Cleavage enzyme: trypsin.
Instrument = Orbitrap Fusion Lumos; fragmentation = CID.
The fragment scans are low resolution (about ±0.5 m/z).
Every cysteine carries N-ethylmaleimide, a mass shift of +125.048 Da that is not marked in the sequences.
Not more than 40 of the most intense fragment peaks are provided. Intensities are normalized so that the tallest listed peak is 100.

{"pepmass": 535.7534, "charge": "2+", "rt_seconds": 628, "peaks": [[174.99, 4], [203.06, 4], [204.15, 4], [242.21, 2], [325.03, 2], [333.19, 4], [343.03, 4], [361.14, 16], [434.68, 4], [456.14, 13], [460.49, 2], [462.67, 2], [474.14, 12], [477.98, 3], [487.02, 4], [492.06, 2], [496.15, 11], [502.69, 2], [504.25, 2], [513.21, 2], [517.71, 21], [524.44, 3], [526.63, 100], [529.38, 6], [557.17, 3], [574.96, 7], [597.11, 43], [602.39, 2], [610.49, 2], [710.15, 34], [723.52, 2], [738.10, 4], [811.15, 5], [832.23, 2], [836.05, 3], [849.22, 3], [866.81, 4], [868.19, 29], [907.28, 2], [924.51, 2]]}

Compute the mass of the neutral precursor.
Computed: 1069.492 Da. Method: (m/z − 1.00728) × 2.

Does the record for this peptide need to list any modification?
None.

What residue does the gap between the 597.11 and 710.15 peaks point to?
The distance between the peaks is 113.04, which fits the residue mass of leucine or isoleucine (L/I), 113.08.

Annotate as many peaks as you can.
496.15 → y4
597.11 → y5
710.15 → y6
868.19 → y8
434.68 → y8²⁺
203.06 → b2
361.14 → b4
474.14 → b5
574.96 → b6
738.10 → b7
343.03 → b4-H2O
456.14 → b5-H2O
557.17 → b6-H2O
849.22 → b8-H2O
174.99 → a2
526.63 → parent-H2O²⁺

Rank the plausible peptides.
DSGTITYEGK [confident, 99%]

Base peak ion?
At m/z 526.63: parent-H2O²⁺, corresponding to the whole peptide after loss of water.